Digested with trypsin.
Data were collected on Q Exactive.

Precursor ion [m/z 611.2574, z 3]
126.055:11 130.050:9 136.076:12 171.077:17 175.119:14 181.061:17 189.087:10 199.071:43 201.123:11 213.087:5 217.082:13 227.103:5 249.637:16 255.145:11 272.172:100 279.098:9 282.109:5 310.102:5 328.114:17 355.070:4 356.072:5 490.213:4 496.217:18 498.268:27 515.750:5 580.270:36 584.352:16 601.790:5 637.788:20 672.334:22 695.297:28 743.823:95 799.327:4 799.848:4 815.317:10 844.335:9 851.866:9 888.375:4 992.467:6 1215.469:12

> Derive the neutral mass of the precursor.
Result 1830.750 Da; calc: (m/z − 1.00728) × 3.

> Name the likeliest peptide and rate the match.
ESEPDDERSDSSPEPR (99%)

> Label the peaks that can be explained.
175.119 = y1; 189.087 = a2; 199.071 = b2-H2O; 213.087 = internal-PD; 217.082 = b2; 227.103 = internal-EP; 249.637 = y4^2+; 255.145 = y2-NH3; 272.172 = y2; 328.114 = b3-H2O; 496.217 = y13^3+; 498.268 = y4; 515.750 = y9^2+; 580.270 = y10^2+; 637.788 = y11^2+; 672.334 = y6; 695.297 = y12^2+; 743.823 = y13^2+; 851.866 = y15^2+